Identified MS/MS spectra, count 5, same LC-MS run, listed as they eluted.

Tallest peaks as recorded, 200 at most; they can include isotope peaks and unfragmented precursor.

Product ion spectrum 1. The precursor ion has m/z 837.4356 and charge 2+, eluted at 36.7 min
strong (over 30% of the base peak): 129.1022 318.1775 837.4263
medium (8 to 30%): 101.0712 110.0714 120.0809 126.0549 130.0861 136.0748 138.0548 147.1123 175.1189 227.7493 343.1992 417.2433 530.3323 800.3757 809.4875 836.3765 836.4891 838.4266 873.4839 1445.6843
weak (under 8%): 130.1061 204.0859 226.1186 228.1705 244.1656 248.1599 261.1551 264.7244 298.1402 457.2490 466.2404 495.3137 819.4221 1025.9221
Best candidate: VKDQDDVPM(+15.99)VLVGNK at M+1 (98%)
Observed mass: 1672.857 Da (M+1 peak)
Assignments: 129.1022 y1-H2O, 318.1775 y3, 873.4839 y8, 800.3757 b7, 530.3323 y5, 809.4875 y8-CH4SO, 417.2433 y4, 101.0712 imm. Q, 130.0861 y1-NH3, 147.1123 y1, 1445.6843 y13, 343.1992 b3, 261.1551 y2, 228.1705 b2, 130.1061 y1-H2O 13C, 457.2490 PM(+15.99)VL internal

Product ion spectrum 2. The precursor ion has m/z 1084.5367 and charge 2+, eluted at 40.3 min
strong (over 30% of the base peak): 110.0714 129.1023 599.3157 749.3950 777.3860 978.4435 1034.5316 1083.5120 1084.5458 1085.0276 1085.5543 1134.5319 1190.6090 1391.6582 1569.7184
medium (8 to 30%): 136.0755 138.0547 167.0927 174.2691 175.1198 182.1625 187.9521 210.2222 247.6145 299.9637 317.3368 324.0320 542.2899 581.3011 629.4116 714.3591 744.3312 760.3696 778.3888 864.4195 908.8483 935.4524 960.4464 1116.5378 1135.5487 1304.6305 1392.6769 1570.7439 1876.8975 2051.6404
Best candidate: KYSQGNVSAVGVTYDGHTALT (90%)
Observed mass: 2167.059 Da
Termini: one end was not made by the enzyme
Assignments: 1034.5316 b10, 777.3860 b7, 110.0714 imm. H, 1190.6090 b12, 1134.5319 y11, 978.4435 y9, 1391.6582 y14, 599.3157 y6, 1569.7184 b15, 542.2899 y5, 778.3888 b7 13C, 1116.5378 y11-H2O, 760.3696 b7-NH3, 1304.6305 y13, 960.4464 y9-H2O, 935.4524 b9, 136.0755 imm. Y, 864.4195 b8, 581.3011 y6-H2O, 1876.8975 y19

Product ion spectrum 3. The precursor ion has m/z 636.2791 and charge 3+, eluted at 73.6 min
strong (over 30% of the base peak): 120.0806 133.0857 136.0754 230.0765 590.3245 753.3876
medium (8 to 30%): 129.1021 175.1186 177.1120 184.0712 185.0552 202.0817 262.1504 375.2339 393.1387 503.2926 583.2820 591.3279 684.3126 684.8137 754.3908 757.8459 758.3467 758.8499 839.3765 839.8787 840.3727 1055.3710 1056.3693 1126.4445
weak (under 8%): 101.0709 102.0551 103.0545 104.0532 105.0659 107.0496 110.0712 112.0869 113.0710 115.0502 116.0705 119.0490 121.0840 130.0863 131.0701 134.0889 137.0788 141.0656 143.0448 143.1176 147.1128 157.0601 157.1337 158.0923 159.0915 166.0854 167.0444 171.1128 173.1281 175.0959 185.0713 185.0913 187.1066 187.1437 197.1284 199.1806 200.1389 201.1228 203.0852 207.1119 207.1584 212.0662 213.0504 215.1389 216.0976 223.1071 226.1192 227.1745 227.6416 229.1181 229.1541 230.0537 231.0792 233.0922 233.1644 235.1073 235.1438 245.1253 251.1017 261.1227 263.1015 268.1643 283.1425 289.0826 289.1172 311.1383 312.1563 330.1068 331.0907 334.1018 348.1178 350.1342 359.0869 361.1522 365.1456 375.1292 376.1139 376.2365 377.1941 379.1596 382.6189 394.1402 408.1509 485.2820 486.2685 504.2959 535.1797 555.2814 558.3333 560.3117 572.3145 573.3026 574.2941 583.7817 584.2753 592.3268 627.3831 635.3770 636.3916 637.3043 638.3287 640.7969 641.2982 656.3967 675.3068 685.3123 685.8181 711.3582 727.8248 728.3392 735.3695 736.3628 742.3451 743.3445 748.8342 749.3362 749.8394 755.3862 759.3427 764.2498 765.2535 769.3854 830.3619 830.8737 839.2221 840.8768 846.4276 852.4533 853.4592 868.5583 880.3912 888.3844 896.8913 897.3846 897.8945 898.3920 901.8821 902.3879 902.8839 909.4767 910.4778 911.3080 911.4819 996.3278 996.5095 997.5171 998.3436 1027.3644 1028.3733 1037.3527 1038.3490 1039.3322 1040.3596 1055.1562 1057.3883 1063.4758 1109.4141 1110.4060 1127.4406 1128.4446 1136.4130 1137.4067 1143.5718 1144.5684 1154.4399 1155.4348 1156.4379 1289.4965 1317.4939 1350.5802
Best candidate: NDYFSDFSGVYSQISR plus a sodium ion in place of a proton (+21.982 Da), site not determined (90%)
Observed mass: 1905.815 Da
Assignments: 136.0754 imm. Y, 590.3245 y5, 753.3876 y6, 120.0806 imm. F, 230.0765 b2, 757.8459 y13 2+, 839.8787 y14 2+ 13C, 839.3765 y14 2+, 754.3908 y6 13C, 758.3467 y13 2+ 13C, 202.0817 a2, 393.1387 b3, 175.1186 y1, 1055.3710 b9, 375.2339 y3, 591.3279 y5 13C, 503.2926 y4, 262.1504 y2, 684.3126 y12 2+, 1056.3693 b9 13C, 758.8499 y13 2+ 13C2, 684.8137 y12 2+ 13C, 840.3727 y14 2+ 13C2, 1126.4445 a10, 137.0788 imm. Y 13C, 1154.4399 b10, 251.1017 YS internal, 685.3123 y12 2+ 13C2, 764.2498 b6, 909.4767 y8, 101.0709 imm. Q, 201.1228 IS internal, 283.1425 YF-CO internal, 486.2685 y4-NH3, 216.0976 SQ internal, 910.4778 y8 13C, 640.7969 y11 2+, 394.1402 b3 13C, 223.1071 YS-CO internal, 1127.4406 a10 13C, 121.0840 imm. F 13C, 1143.5718 y10, 173.1281 IS-CO internal, 736.3628 y6-NH3, 235.1073 FS internal, 896.8913 y15 2+, 572.3145 y5-H2O, 852.4533 y7, 158.0923 y1-NH3, 213.0504 b2-NH3, 1038.3490 b9-NH3, 592.3268 y5 13C2, 245.1253 y2-NH3, 376.1139 b3-NH3, 376.2365 y3 13C, 1155.4348 b10 13C, 504.2959 y4 13C, 735.3695 y6-H2O, 996.5095 y9, 765.2535 b6 13C, 840.8768 y14 2+ 13C3, 748.8342 y13-H2O 2+, 212.0662 b2-H2O, 231.0792 b2 13C, 573.3026 y5-NH3, 375.1292 b3-H2O, 641.2982 y11 2+ 13C, 911.3080 b7, 1137.4067 b10-NH3, 311.1383 YF internal, 112.0869 imm. R-NH3, 1144.5684 y10 13C, 749.3362 y13-H2O 2+ 13C, 207.1119 FS-CO internal, 1037.3527 b9-H2O, 685.8181 y12 2+ 13C3, 1128.4446 a10 13C2, 535.1797 YFSD(+21.98) internal, 853.4592 y7 13C, 749.8394 y13-H2O 2+ 13C2, 1156.4379 b10 13C2, 997.5171 y9 13C, 485.2820 y4-H2O, 365.1456 a3, 203.0852 a2 13C, 379.1596 YSQ internal, 1317.4939 b11, 675.3068 y12-H2O 2+, 233.0922 YS-H2O internal, 1350.5802 y12-NH3, 361.1522 YSQ-H2O internal, 911.4819 y8 13C2, 888.3844 y15-NH3 2+, 998.3436 b8, 377.1941 y6 2+

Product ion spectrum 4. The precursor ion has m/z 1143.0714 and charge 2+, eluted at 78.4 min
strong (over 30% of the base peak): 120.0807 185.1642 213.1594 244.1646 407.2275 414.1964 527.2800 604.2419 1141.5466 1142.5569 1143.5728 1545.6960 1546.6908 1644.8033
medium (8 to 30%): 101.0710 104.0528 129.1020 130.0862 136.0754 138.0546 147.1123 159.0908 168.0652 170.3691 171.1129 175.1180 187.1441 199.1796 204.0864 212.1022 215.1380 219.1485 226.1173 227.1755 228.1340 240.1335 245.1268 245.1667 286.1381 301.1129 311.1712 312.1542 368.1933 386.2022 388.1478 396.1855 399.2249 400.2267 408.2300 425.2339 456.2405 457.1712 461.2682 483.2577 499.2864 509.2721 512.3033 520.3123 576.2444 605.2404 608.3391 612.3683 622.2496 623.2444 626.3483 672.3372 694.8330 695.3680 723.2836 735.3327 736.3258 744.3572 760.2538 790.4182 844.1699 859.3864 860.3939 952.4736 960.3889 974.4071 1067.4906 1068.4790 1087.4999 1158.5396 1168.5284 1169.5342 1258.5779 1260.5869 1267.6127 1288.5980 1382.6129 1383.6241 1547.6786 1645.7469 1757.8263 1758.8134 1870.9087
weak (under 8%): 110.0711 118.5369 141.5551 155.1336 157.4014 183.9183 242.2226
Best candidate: GAN(+0.98)GIIIVYDVTDQESFTNVK at M+1 (90%)
Observed mass: 2284.128 Da (M+1 peak)
Assignments: 120.0807 imm. F, 1546.6908 y13 13C, 1545.6960 y13, 414.1964 b5, 527.2800 b6, 1168.5284 y10, 499.2864 a6, 129.1020 y1-H2O, 1383.6241 y12 13C, 1382.6129 y12, 147.1123 y1, 301.1129 b4, 1757.8263 y15, 136.0754 imm. Y, 386.2022 a5, 509.2721 b6-H2O, 286.1381 N(+0.98)GI internal, 1267.6127 y11, 1169.5342 y10 13C, 695.3680 y6, 399.2249 N(+0.98)GII internal, 952.4736 y8, 130.0862 y1-NH3, 101.0710 a2, 1067.4906 y9, 608.3391 y5, 1870.9087 y16, 396.1855 b5-H2O, 461.2682 y4

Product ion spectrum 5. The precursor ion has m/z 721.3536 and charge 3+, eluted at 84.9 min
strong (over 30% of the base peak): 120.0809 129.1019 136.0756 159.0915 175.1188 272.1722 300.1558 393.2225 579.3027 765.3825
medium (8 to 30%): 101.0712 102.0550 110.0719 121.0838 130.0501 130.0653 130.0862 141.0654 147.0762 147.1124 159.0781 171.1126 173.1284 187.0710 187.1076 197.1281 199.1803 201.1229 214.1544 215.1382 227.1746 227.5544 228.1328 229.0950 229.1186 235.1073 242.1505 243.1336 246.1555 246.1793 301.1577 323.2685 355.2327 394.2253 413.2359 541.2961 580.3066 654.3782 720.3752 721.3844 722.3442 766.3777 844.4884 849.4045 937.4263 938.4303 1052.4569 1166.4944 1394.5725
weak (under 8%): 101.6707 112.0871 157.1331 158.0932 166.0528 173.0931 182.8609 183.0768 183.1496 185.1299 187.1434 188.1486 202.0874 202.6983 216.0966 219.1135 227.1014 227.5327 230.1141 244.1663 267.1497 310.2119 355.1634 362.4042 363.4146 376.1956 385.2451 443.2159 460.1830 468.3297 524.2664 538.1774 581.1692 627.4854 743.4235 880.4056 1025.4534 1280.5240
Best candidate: GEILQIINNNDGDWWFAR at M+1 (98%)
Observed mass: 2161.039 Da (M+1 peak)
Assignments: 120.0809 imm. F, 159.0915 imm. W, 300.1558 b3, 579.3027 y4, 765.3825 y5, 175.1188 y1, 393.2225 y3, 242.1505 LQ internal, 937.4263 y7, 199.1803 IL-CO internal, 938.4303 y7 13C, 355.2327 ILQ internal, 1052.4569 y8, 187.0710 b2, 580.3066 y4 13C, 227.1746 IL internal, 101.0712 imm. Q, 246.1555 y2, 413.2359 b4, 243.1336 EI internal, 102.0550 imm. E, 214.1544 LQ-CO internal, 1394.5725 y11, 394.2253 y3 13C, 654.3782 b6, 228.1328 IN internal, 121.0838 imm. F 13C, 215.1382 EI-CO internal, 159.0781 a2, 1166.4944 y9, 541.2961 b5, 301.1577 b3 13C, 1280.5240 y10, 376.1956 y3-NH3, 385.2451 a4, 880.4056 y6, 524.2664 b5-NH3, 112.0871 imm. R-NH3, 219.1135 FA internal, 158.0932 y1-NH3

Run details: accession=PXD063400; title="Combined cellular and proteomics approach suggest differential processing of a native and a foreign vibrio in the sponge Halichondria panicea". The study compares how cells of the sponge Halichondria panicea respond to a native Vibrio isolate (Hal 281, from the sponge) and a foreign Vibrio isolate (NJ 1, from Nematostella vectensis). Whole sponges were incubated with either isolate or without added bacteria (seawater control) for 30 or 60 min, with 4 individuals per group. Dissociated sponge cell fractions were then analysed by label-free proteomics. Sample details: organism: Halichondria panicea; material: dissociated sponge cells. Protein cleavage by trypsin. Tandem mass spectra were obtained on Q Exactive Plus by means of HCD fragmentation.